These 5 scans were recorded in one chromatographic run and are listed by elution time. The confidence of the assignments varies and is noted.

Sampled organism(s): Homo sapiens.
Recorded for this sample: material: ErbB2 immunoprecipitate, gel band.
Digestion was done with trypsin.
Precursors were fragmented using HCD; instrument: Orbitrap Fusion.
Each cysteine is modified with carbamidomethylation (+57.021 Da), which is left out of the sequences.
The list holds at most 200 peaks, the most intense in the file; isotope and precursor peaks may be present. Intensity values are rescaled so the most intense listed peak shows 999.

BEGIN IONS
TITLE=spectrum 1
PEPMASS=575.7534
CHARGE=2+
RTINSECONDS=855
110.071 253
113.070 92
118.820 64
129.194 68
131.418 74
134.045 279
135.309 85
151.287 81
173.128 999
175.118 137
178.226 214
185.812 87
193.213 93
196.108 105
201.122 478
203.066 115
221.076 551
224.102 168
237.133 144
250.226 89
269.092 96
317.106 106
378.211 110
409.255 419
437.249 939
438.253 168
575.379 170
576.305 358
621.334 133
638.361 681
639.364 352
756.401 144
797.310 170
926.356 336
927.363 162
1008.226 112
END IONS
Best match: unidentified

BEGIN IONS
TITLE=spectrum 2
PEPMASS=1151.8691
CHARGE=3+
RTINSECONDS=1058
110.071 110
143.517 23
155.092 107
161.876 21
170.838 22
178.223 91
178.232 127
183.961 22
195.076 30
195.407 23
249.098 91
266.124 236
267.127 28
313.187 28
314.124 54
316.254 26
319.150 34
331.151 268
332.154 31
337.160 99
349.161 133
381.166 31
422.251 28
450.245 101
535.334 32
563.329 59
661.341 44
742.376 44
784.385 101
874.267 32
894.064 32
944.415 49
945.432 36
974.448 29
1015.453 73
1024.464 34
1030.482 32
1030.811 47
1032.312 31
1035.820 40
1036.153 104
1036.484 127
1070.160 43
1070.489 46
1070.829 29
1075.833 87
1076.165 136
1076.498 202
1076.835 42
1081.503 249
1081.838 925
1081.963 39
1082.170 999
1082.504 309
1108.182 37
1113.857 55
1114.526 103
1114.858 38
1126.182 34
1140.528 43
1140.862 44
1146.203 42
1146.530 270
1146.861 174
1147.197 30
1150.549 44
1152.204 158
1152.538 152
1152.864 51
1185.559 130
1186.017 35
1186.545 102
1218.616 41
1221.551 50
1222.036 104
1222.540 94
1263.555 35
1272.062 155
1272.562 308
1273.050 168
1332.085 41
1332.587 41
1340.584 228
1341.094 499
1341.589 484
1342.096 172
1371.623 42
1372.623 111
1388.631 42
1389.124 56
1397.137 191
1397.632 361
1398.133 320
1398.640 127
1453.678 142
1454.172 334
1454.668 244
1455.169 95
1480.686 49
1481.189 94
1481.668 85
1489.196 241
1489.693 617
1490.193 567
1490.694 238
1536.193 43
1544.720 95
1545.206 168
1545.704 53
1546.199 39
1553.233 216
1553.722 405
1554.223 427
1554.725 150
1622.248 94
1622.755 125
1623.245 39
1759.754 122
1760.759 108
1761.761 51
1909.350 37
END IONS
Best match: NPHQALLHTANRPEDECVGEGLACHQLCAR [good]
Elemental formula: C141H225N49O47S3
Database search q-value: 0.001
Protein match: Receptor tyrosine-protein kinase erbB-2 (ERBB2, P04626)
Position in protein: 488-517
Stretches of unproven order: N11-D15, E16-V18, G19-E20, G21-L22, H25-R30
Assignments: 110.071 imm. H, 195.076 b2-17, 313.187 int. QAL, 331.151 b3-18, 332.154 b3-18 M+1, 337.160 int. HQA, 349.161 b3, 450.245 int. HQAL, 661.341 b6, 784.385 y6, 944.415 y7, 1015.453 y8, 1035.820 y27^3, 1036.153 y27^3 M+1, 1036.484 y27^3 M+2, 1081.503 y28^3, 1081.838 y28^3 M+1, 1082.170 y28^3 M+2, 1082.504 y28^3 M+3, 1113.857 y29^3, 1146.203 prec-17^3, 1185.559 y10, 1186.017 y20^2, 1221.551 y21^2, 1263.555 y22-17^2, 1272.062 y22^2, 1272.562 y22^2 M+1, 1332.085 y23-17^2, 1332.587 y23-17^2 M+1, 1340.584 y23^2, 1341.094 y23^2 M+1, 1341.589 y23^2 M+2, 1342.096 y23^2 M+3, 1371.623 y12, 1388.631 y24-17^2, 1389.124 y24-17^2 M+1, 1397.137 y24^2, 1397.632 y24^2 M+1, 1398.133 y24^2 M+2, 1398.640 y24^2 M+3, 1453.678 y25^2, 1454.172 y25^2 M+1, 1454.668 y25^2 M+2, 1455.169 y25^2 M+3, 1480.686 y26-17^2, 1481.189 y26-17^2 M+1, 1489.196 y26^2, 1489.693 y26^2 M+1, 1490.193 y26^2 M+2, 1490.694 y26^2 M+3, 1544.720 y27-17^2, 1553.233 y27^2, 1553.722 y27^2 M+1, 1554.223 y27^2 M+2, 1554.725 y27^2 M+3, 1759.754 y15, 1760.759 y15 M+1, 1761.761 y15 M+2

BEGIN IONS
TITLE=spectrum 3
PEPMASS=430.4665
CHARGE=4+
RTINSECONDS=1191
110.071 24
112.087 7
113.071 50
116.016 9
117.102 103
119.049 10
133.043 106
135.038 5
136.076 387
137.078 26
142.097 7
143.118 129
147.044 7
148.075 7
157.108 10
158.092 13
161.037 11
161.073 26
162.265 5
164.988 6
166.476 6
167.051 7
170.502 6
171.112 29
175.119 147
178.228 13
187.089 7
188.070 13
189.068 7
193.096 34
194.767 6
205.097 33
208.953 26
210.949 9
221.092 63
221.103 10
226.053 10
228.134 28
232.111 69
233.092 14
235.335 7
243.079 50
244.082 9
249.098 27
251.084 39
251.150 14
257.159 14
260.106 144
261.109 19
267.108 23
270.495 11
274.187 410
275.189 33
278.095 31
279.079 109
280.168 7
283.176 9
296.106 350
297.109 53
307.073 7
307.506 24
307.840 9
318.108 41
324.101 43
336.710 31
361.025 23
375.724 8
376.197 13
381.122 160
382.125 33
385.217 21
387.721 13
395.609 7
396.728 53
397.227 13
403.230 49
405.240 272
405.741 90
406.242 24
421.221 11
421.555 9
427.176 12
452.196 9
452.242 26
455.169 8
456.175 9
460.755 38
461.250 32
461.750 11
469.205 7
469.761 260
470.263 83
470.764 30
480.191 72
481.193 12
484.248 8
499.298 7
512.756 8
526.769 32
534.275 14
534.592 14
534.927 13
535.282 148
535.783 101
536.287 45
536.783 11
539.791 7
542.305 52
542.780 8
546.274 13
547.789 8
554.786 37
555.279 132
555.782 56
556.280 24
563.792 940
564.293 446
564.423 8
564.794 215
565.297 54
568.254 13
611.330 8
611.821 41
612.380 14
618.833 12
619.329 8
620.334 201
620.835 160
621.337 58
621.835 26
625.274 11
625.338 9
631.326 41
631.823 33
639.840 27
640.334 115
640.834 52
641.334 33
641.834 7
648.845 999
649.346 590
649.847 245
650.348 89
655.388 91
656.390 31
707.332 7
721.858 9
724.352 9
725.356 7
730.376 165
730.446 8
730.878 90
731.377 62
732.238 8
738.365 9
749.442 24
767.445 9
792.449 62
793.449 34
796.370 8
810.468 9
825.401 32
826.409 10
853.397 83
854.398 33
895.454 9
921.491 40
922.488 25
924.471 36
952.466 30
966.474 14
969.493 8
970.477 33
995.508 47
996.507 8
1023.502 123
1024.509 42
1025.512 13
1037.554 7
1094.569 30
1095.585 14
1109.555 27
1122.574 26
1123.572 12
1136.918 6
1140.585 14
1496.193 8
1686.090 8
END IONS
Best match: VCYGLGMEHLREVR [firm]
Elemental formula: C73H119N23O21S2
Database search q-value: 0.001
Protein match: Receptor tyrosine-protein kinase erbB-2 (ERBB2, P04626)
Position in protein: 341-354
Stretches of unproven order: V1-C2
Assignments: 110.071 imm. H, 112.087 imm. R-17, 133.043 imm. C(cam), 136.076 imm. Y, 137.078 imm. Y M+1, 143.118 int. GL-28, 157.108 y1-18, 158.092 y1-17, 161.073 int. GM-28, 171.112 int. GL, 175.119 y1, 189.068 int. GM, 193.096 int. YG-28, 221.092 int. YG, 228.134 int. GLG, 232.111 a2, 249.098 int. EH-18, 251.150 int. HL, 257.159 y2-17, 260.106 b2, 261.109 b2 M+1, 267.108 int. EH, 270.495 y6^3, 274.187 y2, 275.189 y2 M+1, 280.168 y4^2, 296.106 int. CY-28, 297.109 int. CY-28 M+1, 324.101 int. CY, 336.710 y5^2, 376.197 y9^3, 381.122 int. CYG, 382.125 int. CYG M+1, 385.217 y3-18, 396.728 y6-17^2, 397.227 y6-17^2 M+1, 403.230 y3, 405.240 y6^2, 405.741 y6^2 M+1, 406.242 y6^2 M+2, 452.196 a4, 455.169 int. GMEH, 460.755 y7-18^2, 461.250 y7-17^2, 461.750 y7-17^2 M+1, 469.761 y7^2, 470.263 y7^2 M+1, 470.764 y7^2 M+2, 480.191 b4, 481.193 b4 M+1, 526.769 y8-17^2, 535.282 y8^2, 535.783 y8^2 M+1, 536.287 y8^2 M+2, 542.305 y4-17, 554.786 y9-18^2, 555.279 y9-17^2, 555.782 y9-17^2 M+1, 556.280 y9-17^2 M+2, 563.792 y9^2, 564.293 y9^2 M+1, 564.794 y9^2 M+2, 565.297 y9^2 M+3, 611.330 y10-18^2, 611.821 y10-17^2, 620.334 y10^2, 620.835 y10^2 M+1, 621.337 y10^2 M+2, 621.835 y10^2 M+3, 639.840 y11-18^2, 640.334 y11-17^2, 640.834 y11-17^2 M+1, 641.334 y11-17^2 M+2, 641.834 y11-17^2 M+3, 648.845 y11^2, 649.346 y11^2 M+1, 649.847 y11^2 M+2, 650.348 y11^2 M+3, 655.388 y5-17, 656.390 y5-17 M+1, 721.858 y12-17^2, 730.376 y12^2, 730.878 y12^2 M+1, 731.377 y12^2 M+2, 792.449 y6-17, 793.449 y6-17 M+1, 921.491 y7-17, 922.488 y7-17 M+1, 1109.555 y9-17

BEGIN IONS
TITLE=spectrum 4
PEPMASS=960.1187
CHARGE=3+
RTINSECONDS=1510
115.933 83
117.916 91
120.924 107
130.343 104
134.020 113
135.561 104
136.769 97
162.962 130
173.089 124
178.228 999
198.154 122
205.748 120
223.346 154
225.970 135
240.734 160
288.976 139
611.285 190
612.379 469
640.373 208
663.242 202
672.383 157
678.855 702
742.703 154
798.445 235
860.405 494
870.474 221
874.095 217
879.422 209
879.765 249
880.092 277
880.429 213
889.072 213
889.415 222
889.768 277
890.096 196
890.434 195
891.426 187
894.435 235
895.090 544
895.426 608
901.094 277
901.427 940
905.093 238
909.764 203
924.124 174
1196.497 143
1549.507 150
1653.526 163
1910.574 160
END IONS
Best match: unassigned

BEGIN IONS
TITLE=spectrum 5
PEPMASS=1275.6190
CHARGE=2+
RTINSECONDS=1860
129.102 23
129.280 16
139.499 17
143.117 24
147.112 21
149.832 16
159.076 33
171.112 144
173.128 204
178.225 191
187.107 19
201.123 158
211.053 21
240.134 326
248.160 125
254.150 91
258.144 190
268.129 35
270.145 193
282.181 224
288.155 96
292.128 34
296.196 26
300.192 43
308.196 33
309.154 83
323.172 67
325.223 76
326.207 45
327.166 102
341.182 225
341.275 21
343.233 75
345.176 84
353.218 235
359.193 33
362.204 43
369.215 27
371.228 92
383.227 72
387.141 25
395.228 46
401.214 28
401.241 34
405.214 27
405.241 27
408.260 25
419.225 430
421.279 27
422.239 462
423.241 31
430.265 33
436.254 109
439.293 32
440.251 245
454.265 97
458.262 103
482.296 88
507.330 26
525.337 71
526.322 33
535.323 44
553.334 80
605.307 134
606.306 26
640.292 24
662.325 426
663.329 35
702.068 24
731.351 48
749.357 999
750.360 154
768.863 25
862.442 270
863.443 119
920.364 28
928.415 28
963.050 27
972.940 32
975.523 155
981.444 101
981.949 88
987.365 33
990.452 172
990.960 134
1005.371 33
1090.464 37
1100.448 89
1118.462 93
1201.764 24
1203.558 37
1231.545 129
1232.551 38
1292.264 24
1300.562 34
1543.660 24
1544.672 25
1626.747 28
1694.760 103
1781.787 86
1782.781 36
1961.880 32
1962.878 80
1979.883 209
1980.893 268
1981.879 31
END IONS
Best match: no confident match